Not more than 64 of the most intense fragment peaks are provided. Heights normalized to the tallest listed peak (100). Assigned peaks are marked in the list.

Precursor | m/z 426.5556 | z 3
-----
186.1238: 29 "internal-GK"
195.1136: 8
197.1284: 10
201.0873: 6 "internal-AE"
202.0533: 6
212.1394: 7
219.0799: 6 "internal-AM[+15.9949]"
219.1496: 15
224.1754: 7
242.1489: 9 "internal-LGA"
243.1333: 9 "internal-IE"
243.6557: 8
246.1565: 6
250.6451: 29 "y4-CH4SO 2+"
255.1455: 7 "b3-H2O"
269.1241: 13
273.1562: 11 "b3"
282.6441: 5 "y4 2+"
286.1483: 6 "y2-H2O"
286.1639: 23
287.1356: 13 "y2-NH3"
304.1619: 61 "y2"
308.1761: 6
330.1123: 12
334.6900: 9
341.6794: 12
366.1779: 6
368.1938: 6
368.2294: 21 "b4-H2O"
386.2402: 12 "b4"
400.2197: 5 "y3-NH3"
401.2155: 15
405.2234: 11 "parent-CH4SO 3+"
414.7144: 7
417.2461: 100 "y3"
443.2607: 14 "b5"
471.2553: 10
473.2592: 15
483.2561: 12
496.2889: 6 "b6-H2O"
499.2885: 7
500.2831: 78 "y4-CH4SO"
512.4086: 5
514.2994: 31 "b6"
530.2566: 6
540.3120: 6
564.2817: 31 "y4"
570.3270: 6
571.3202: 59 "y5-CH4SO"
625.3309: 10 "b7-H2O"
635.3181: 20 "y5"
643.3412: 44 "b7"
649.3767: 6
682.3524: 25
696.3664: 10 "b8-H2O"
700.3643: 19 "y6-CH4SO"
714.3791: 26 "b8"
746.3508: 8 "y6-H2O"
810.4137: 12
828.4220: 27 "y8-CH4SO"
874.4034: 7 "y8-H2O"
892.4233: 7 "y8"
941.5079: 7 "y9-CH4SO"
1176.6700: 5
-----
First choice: SGKLGAEAM[+15.9949]IER
ID confidence: 0.99
Mods: oxidation on M9 | Precursor mass error: +0.3 ppm | Matched intensity: 72% | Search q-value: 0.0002 | From protein: Geranylgeranyl diphosphate reductase (bchP, Q8KAB0)

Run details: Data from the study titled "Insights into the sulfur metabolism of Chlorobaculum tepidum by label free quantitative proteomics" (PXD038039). The sample was prepared from Chlorobaculum tepidum TLS. The sample: material: extracellular sulfur globules; time: 40 hours post incubation. enzyme=trypsin. Fragmentation = HCD.